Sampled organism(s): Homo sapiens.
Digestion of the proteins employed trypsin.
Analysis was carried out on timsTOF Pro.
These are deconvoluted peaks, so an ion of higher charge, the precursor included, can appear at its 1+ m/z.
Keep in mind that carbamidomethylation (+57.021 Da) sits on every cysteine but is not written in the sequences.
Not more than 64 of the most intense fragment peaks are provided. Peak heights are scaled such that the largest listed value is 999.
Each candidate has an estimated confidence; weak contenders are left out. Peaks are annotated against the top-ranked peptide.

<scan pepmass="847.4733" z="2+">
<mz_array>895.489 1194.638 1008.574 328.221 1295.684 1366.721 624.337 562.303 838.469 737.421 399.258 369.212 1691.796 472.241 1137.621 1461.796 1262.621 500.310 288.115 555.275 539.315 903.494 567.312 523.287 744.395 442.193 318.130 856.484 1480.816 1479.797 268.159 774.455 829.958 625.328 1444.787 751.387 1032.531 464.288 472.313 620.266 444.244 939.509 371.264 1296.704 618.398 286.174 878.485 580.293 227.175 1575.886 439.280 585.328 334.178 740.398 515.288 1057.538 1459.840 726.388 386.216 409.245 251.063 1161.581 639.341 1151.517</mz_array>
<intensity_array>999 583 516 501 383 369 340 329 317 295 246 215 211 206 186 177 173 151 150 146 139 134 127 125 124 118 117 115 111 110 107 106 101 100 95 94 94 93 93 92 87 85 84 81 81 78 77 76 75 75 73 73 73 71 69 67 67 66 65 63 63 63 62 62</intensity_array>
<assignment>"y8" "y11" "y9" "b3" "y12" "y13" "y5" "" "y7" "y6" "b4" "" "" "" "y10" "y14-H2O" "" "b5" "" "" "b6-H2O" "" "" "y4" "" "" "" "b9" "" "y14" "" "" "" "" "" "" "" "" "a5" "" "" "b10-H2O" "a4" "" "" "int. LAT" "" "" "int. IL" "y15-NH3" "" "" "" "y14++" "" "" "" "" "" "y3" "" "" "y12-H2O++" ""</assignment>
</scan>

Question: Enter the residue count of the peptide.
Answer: It contains 16 residues.

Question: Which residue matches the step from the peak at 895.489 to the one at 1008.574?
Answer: The gap comes to 113.085. The residue that fits is leucine or isoleucine (L/I), residue mass 113.084.

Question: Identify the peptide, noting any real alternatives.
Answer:
1) TILATGELGTLTNVYK - 99%

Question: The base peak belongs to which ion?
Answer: m/z 895.489 is due to y8, that is, the last 8 residues (GTLTNVYK), charge 1+.

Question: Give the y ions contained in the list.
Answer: y3, y4, y5, y6, y7, y8, y9, y10, y11, y12, y13 and y14.